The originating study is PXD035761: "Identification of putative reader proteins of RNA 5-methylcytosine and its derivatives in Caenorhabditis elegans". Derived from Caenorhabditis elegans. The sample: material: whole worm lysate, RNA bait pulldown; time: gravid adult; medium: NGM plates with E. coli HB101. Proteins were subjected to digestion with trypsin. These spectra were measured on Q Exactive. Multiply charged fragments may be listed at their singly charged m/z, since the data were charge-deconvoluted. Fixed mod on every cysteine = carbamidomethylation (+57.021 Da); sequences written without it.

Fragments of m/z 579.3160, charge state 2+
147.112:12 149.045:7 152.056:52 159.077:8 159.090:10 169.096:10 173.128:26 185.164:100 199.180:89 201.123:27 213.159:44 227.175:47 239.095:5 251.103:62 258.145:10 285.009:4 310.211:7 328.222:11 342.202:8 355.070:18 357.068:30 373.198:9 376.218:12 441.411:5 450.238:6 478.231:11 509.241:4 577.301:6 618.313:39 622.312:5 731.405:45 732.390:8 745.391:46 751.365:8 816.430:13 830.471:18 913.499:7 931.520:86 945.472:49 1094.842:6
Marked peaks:
| m/z | ion |
|---|---|
| 147.112 | y1 |
| 185.164 | a2 |
| 213.159 | b2 |
| 258.145 | y2-H2O |
| 342.202 | b3 |
| 373.198 | y7++ |
| 478.231 | y4 |
| 577.301 | y5 |
| 745.391 | y7 |
| 816.430 | y8 |
| 945.472 | y9 |
First choice: LVEAPAVAMEK
Estimated confidence: almost certain
Molecular formula: C51H88N12O16S; Monoisotopic mass: 1156.6162 Da; Precursor error: +1.1 ppm; Bonds covered: 6 of 10; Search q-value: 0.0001; Protein match: CSD domain-containing protein (cey-3, P91398); Protein positions: 174-184; Species: Caenorhabditis elegans; Observed mass: 1156.617 Da; Order taken from the database: L1-V2, P5-A6, A8-E10